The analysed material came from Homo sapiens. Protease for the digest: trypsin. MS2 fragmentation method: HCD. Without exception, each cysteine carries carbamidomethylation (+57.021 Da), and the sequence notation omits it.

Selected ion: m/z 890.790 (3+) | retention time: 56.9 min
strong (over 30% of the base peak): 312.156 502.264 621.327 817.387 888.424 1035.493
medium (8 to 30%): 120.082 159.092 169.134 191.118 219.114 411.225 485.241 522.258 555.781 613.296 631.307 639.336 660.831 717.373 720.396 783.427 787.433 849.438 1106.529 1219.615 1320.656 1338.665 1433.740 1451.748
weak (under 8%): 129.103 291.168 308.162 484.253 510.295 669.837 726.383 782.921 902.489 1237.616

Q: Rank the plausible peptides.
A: (pyro)-QVPVDVVEMKETIIAFAWEPNGSK (prob. 0.99)

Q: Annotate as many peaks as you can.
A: 291.17 [y3], 502.26 [y5], 631.31 [y6], 817.39 [y7], 888.42 [y8], 1035.49 [y9], 1106.53 [y10], 1219.62 [y11], 1433.74 [y13], 717.37 [y13(2+)], 308.16 [b3], 522.26 [b5], 621.33 [b6], 720.40 [b7], 849.44 [b8], 1237.62 [b11], 1338.67 [b12], 669.84 [b12(2+)], 1451.75 [b13], 726.38 [b13(2+)], 782.92 [b14(2+)], 129.10 [y1-18], 484.25 [y5-18], 485.24 [y5-17], 613.30 [y6-18], 1320.66 [b12-18], 660.83 [b12-18(2+)], 191.12 [AF-28 internal], 219.11 [AF internal], 312.16 [PVD internal], 411.23 [VPVD internal], 510.30 [PVDVV internal], 639.34 [PVDVVE internal], 120.08 [F immonium], 159.09 [W immonium], 783.43 [b14(2+)+i]

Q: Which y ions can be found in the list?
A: y3, y5, y6, y7, y8, y9, y10, y11 and y13.

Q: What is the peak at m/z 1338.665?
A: m/z 1338.665 is due to b12, that is, the first 12 residues (QVPVDVVEMKET), charge 1+.

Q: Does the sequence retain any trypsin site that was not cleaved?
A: 1 altogether: after K10.

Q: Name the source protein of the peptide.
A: Eukaryotic translation initiation factor 3 subunit B (EIF3B, P55884), residues 553 to 576.